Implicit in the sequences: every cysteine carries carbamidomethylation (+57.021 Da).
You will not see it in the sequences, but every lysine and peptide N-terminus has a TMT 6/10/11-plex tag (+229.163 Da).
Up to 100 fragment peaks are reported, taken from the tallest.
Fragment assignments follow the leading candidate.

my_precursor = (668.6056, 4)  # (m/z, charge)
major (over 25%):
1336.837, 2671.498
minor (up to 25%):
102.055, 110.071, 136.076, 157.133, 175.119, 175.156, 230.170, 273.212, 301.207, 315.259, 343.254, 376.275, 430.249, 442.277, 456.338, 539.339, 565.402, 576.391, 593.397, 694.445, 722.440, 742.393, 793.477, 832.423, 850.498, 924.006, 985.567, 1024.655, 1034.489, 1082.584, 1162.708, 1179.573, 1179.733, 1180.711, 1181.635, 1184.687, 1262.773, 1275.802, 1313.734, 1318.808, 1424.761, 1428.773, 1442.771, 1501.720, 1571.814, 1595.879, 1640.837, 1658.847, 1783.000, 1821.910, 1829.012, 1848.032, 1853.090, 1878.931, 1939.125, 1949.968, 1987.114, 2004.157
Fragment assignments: {"imm. E": 102.06, "imm. H": 110.07, "imm. Y": 136.08, "cleaved tag": 230.17, "a1": 315.26, "b1": 343.25, "y1": 376.28, "b2": 456.34, "y2": 539.34, "a3": 565.40, "b3": 593.40, "a4": 694.45, "b4": 722.44, "b5": 793.48, "b6": 850.50, "y4": 1024.66, "b8-H2O": 1082.58, "y5": 1184.69, "y6": 1313.73, "y7-H2O": 1424.76, "y7": 1442.77, "y8": 1571.81, "y9-H2O": 1640.84, "y9": 1658.85, "y10": 1821.91, "y11": 1878.93, "y12": 1949.97}
Leading candidate: IIHEAGYSEEECKQYK [almost certain, 99%]
Modified residues: only the fixed ones | Elemental formula: C110[13C]12H190N25[15N]3O36S | Theoretical neutral mass: 2670.3932 Da | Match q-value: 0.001 | From protein: Guanine nucleotide-binding protein G(i) subunit alpha-1 (GNAI1, P63096) | Location: 55-70

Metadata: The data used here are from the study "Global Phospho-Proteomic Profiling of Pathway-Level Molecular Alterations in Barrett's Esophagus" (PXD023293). Sample from Homo sapiens. Recorded for this sample: material: esophageal biopsy; multiplexed: Barrett's esophagus, paired adjacent normal and non-Barrett's control biopsies. enzyme=trypsin. Data acquired on Q Exactive HF-X. Fragment m/z values are singly charged equivalents where a charge could be assigned, and as recorded otherwise.